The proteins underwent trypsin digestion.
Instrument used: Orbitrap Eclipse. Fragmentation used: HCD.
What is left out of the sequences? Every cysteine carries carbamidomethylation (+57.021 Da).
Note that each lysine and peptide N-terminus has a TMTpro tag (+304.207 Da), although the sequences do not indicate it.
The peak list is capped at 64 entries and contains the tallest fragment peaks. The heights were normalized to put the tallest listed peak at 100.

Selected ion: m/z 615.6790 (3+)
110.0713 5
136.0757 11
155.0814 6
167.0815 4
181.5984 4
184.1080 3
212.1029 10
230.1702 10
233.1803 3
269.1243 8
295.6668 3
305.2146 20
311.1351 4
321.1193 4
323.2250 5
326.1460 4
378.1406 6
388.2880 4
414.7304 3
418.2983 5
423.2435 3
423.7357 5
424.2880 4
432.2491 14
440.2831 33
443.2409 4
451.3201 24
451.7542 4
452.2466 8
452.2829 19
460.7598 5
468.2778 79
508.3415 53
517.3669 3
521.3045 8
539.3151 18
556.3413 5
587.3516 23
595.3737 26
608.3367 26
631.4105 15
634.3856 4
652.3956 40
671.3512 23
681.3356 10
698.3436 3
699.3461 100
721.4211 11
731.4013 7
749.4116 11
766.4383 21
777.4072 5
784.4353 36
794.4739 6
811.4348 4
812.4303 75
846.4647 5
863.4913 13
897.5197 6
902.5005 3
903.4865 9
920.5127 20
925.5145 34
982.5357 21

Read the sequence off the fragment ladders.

Charge 3+ and m/z 615.6790 put the neutral mass of the precursor at 1844.015 Da.

The y series is read from the C-terminus and starts from water plus a proton (19.018):
y1 451.3201: +432.3023 = K(+304.21)
y2 508.3415: +57.0214 = G
y3 595.3737: +87.0322 = S
y4 652.3956: +57.0219 = G
y5 766.4383: +114.0427 = N
y6 863.4913: +97.0530 = P
y7 920.5127: +57.0214 = G
What remains between the final y ion and the whole peptide (MH+)? 924.51 = an unread stretch

From the N-terminus, the b series, with one proton (1.007) as its origin:
b1 452.2829: +451.2756 = F with the terminal +304.21
b2 539.3151: +87.0322 = S
b3 699.3461: +160.0310 = C(+57.02)
b4 812.4303: +113.0842 = L/I
b5 925.5145: +113.0842 = L/I
b6 982.5357: +57.0212 = G

Peptide matched to the spectrum: FSCIIGPNGSGK, computed mass 1844.011 Da. The masses do not tell L from I, so that choice is not read from the ladders.

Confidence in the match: 0.99
Fragment ions: 451.3201: y1; 508.3415: y2; 595.3737: y3; 652.3956: y4; 766.4383: y5; 863.4913: y6; 432.2491: y6^2; 920.5127: y7; 460.7598: y7^2; 452.2829: b1; 539.3151: b2; 699.3461: b3; 812.4303: b4; 925.5145: b5; 982.5357: b6; 634.3856: y4-H2O; 749.4116: y5-NH3; 846.4647: y6-NH3; 423.2435: y6-H2O^2; 423.7357: y6-NH3^2; 902.5005: y7-H2O; 903.4865: y7-NH3; 451.7542: y7-H2O^2; 452.2466: y7-NH3^2; 521.3045: b2-H2O; 681.3356: b3-H2O; 424.2880: a1; 671.3512: a3; 784.4353: a4; 897.5197: a5; 155.0814: int. GP; 184.1080: int. PN-CO; 212.1029: int. PN; 269.1243: int. GPN; 326.1460: int. GPNG; 305.2146: tag ion